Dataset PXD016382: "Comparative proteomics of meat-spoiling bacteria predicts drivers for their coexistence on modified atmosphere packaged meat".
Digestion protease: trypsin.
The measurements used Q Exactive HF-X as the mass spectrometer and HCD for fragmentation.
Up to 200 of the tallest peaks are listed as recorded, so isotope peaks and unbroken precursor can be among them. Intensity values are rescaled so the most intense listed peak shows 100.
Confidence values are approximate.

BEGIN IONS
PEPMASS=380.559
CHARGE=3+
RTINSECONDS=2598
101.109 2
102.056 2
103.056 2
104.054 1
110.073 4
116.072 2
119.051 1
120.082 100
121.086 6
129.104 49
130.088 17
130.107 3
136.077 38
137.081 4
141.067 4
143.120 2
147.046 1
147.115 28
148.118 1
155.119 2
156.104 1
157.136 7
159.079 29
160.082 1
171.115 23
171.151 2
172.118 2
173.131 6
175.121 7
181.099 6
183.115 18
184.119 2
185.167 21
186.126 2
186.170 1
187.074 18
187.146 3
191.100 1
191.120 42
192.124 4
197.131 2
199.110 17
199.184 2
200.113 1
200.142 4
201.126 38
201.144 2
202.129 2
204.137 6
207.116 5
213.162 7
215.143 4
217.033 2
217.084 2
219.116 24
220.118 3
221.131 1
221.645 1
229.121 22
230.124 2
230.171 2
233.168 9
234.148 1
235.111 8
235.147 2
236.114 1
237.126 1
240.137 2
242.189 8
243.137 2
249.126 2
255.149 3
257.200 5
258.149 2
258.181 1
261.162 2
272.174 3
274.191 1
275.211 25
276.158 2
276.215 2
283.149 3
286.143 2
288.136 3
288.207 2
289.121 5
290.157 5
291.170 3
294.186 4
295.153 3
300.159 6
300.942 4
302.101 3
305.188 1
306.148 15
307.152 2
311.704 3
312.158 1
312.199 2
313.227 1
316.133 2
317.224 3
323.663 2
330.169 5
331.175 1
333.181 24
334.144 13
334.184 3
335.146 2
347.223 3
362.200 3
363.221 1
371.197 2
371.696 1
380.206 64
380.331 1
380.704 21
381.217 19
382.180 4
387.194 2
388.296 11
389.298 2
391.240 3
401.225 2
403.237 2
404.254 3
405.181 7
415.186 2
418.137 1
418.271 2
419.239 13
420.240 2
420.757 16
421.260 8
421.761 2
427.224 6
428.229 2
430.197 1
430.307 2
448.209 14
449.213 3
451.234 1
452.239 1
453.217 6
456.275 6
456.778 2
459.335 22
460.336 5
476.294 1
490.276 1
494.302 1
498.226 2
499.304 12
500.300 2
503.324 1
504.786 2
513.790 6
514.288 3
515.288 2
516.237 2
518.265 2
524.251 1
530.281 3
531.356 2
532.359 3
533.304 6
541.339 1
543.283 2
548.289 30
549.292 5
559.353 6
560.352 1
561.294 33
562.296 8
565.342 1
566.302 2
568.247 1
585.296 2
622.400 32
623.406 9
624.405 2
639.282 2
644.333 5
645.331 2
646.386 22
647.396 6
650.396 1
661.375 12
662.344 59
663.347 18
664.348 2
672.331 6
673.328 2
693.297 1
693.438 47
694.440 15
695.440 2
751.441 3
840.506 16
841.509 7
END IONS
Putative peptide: LDAFAYAIKK
Confidence in the match: near certain
Other possibilities: none
Molecular formula: C55H86N12O14
Annotation:
147.115,y1 +K
275.211,y2 +K
388.296,y3 +I
459.335,y4 +A
230.171,y4²⁺
622.400,y5 +Y
311.704,y5²⁺
693.438,y6 +A
347.223,y6²⁺
840.506,y7 +F
420.757,y7²⁺
456.275,y8²⁺ +A
513.790,y9²⁺ +D
229.121,b2 +LD
300.159,b3 +A
518.265,b5 +FA
129.104,y1-H2O
130.088,y1-NH3
257.200,y2-H2O
504.786,y9-H2O²⁺
201.126,a2
306.148,internal AYA
313.227,internal AIK
334.144,internal DAF
382.180,internal FAY
405.181,internal DAFA
453.217,internal AFAY
476.294,internal YAIK
101.109,immonium K
120.082,immonium F
136.077,immonium Y
121.086,immonium F 13C
130.107,y1-H2O 13C
137.081,immonium Y 13C
148.118,y1 13C
202.129,a2 13C
230.124,b2 13C
276.215,y2 13C
307.152,internal AYA 13C
335.146,internal DAF 13C
389.298,y3 13C
421.260,y7²⁺ 13C
421.761,y7²⁺ 13C2
456.778,y8²⁺ 13C
460.336,y4 13C
514.288,y9²⁺ 13C
623.406,y5 13C
624.405,y5 13C2
694.440,y6 13C
695.440,y6 13C2
841.509,y7 13C